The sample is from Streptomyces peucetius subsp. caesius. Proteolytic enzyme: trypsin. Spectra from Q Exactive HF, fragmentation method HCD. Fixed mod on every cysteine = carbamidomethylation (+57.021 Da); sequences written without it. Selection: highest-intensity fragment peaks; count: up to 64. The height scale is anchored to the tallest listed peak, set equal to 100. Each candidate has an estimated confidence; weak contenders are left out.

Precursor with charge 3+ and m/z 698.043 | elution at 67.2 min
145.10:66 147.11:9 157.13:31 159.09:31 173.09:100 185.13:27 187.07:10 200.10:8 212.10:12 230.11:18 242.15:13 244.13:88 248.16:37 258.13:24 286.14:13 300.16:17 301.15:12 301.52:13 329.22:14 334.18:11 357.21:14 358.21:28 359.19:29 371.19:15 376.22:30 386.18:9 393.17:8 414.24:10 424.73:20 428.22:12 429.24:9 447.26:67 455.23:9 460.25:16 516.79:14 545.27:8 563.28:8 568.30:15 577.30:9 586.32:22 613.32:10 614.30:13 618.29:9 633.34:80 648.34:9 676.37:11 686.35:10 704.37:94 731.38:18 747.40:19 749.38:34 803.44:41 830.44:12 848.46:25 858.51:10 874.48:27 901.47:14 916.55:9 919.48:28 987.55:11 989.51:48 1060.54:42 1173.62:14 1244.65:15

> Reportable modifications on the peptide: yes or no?
No modifications to list.

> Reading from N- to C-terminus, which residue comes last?
K, that is, lysine.

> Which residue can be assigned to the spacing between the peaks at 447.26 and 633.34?
Difference 186.08, in line with tryptophan (W) (residue mass 186.08).

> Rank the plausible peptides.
{"TAAITGAYVALADAVAWAQTK": 0.99}

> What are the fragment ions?
145.10 -> a2; 147.11 -> y1; 157.13 -> AI-CO internal; 159.09 -> imm(W); 173.09 -> b2; 185.13 -> AI internal; 187.07 -> AD internal; 200.10 -> AQ internal; 242.15 -> AVA internal; 244.13 -> b3; 248.16 -> y2; 286.14 -> DAV internal; 300.16 -> LAD internal; 301.15 -> AQT internal; 329.22 -> a4; 334.18 -> AYV internal; 357.21 -> b4; 358.21 -> y3-H2O; 359.19 -> y3-NH3; 371.19 -> ALAD internal; 376.22 -> y3; 386.18 -> WAQ internal; 393.17 -> TGAY internal; 429.24 -> y4-H2O; 447.26 -> y4; 568.30 -> b7-H2O; 586.32 -> b7; 633.34 -> y5; 704.37 -> y6; 731.38 -> b8-H2O; 749.38 -> b8; 803.44 -> y7; 830.44 -> b9-H2O; 848.46 -> b9; 874.48 -> y8; 919.48 -> b10; 989.51 -> y9; 1060.54 -> y10; 1173.62 -> y11

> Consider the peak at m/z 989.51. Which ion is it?
The peak at m/z 989.51 is y9: the last 9 residues (DAVAWAQTK), charge 1+.

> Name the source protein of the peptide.
Ribonuclease PH (rph, A0ABY6I996), residues 128 to 148.

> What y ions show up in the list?
y1, y2, y3, y4, y5, y6, y7, y8, y9, y10 and y11.

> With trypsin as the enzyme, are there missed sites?
None.